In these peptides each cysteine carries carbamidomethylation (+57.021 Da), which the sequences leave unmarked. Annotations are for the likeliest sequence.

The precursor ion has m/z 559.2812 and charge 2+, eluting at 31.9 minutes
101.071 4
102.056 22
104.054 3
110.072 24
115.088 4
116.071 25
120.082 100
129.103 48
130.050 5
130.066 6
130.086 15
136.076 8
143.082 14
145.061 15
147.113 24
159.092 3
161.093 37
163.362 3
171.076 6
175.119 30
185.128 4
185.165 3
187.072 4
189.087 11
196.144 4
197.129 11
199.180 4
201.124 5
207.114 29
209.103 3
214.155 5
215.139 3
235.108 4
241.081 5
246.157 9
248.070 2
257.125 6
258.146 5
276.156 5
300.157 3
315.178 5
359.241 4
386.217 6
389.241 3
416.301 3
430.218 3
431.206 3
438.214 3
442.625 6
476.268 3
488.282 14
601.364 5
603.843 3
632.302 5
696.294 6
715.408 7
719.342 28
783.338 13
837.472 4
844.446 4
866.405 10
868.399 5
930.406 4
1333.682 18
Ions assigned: y1 +R 175.119 | y2 +A 246.157 | y3 +L 359.241 | y4 +E 488.282 | y5 +I 601.364 | y6 +N 715.408 | y7 +E 844.446 | b2 +SG 145.061 | imm E 102.056
Best match: SGEENIELAR (prob. 90%)
Modified residues: none | Formula: C45H76N14O19 | Precursor error: +6.0 ppm | Backbone bonds with an ion: 8 of 9 | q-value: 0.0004 | Stretches of unproven order: S1-G2

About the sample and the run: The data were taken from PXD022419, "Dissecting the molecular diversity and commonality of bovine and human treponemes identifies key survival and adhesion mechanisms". Recorded for this sample: material: cell pellet. Enzyme used for proteolysis: trypsin. Instrument used: Q Exactive.